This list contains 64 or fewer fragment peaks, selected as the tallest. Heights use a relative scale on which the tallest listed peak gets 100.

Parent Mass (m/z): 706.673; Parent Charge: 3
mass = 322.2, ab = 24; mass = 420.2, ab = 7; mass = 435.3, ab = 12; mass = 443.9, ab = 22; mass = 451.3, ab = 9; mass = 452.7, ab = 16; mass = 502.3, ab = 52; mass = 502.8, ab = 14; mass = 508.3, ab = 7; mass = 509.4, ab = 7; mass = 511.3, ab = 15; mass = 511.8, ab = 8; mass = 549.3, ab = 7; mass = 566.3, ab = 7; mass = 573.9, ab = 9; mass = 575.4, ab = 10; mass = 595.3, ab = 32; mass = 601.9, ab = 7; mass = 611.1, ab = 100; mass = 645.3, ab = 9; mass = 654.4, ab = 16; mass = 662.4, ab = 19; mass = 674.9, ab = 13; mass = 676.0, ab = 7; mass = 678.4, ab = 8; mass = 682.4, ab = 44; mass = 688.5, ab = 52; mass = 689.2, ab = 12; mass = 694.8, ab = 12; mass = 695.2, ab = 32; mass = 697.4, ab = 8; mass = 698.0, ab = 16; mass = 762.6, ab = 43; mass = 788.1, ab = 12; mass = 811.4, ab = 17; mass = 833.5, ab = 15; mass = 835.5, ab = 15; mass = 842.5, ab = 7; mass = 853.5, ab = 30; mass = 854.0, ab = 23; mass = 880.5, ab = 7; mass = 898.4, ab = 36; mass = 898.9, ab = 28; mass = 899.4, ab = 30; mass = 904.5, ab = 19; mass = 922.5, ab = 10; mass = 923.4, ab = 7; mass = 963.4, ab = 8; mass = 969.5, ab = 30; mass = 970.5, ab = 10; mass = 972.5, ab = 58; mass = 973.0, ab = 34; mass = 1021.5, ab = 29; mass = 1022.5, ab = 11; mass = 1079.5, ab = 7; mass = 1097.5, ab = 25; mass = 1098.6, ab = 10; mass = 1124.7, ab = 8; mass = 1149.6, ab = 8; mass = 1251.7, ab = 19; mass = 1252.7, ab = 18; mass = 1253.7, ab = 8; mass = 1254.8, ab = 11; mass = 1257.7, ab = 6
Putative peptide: (+304.21)-GAEDGTSVQASESC(+57.02)LFR
Match confidence: high, 99%
Explained intensity: 60% | Backbone bonds with an ion: 11 of 16 | Species: Homo sapiens | Measured neutral mass: 2116.997 Da | Order not shown by the fragments: G1-T6
Fragment matches: b10++ at 611.1 | b16++ at 972.5 | b8-H2O++ at 502.3 | y5 at 682.4 | b13++ at 762.6 | y7 at 898.4 | y4 at 595.3 | y8 at 969.5 | b8 at 1021.5 | b15++ at 898.9 | y9 at 1097.5 | y2 at 322.2 | b7-H2O at 904.5 | y6 at 811.4 | b11++ at 654.4 | b14-H2O++ at 833.5 | b6 at 835.5 | b8++ at 511.3 | y3 at 435.3 | b8 isotope at 1022.5 | b7 at 922.5 | y9 isotope at 1098.6 | b9++ at 575.4 | y8 isotope at 970.5 | b16-H2O++ at 963.4 | b9 at 1149.6 | b7 isotope at 923.4 | b10-H2O++ at 601.9 | b9-H2O++ at 566.3 | y7-H2O at 880.5 | b14++ at 842.5 | y9-H2O at 1079.5 | y9++ at 549.3

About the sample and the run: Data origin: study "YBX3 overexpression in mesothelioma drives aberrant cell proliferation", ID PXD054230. The biological material was derived from Homo sapiens. The sample: material: cultured cells; extract: OOPS interface (RNA-bound proteins); mixed conditions: mesothelioma patient-derived cell lines 7T, 8T, 13T and healthy primary control cells. Proteins were cut into peptides with trypsin. Spectra were acquired by CID fragmentation; the instrument was Orbitrap Fusion Lumos. The fragment scans are low resolution (about ±0.5 m/z).